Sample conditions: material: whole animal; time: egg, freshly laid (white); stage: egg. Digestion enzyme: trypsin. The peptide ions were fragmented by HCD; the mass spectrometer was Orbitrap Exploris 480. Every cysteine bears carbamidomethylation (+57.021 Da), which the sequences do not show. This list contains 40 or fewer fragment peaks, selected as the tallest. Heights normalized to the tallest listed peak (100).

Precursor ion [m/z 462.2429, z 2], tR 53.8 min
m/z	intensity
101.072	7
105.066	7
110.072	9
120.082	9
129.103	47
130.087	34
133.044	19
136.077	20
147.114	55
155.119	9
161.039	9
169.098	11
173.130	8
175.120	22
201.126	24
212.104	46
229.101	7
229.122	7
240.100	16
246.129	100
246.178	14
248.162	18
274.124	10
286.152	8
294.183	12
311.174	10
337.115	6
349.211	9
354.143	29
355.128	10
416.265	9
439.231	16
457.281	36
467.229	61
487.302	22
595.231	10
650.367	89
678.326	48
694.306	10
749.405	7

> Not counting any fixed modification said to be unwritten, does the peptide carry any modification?
Modifications to report: none.

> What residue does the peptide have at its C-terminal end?
R, that is, arginine.

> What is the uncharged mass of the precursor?
With 1.00728 as the proton mass, (m/z − 1.00728) × 2 = 922.471 Da.

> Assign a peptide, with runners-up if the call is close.
- CIYALQR [0.95]

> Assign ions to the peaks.
immonium Q = 101.072, a1 = 133.044, immonium Y = 136.077, y1 = 175.120, a2 = 246.129, b2 = 274.124, y2-NH3 = 286.152, y3 = 416.265, y4 = 487.302, y5 = 650.367

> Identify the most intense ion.
The ion at m/z 246.129 is a2, corresponding to the first 2 residues (CI), charge 1+, minus CO.

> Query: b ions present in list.
b2.

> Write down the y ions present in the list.
y1, y3, y4 and y5.

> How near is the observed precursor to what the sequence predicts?
m/z (calc) = 462.2420; error = +1.9 ppm.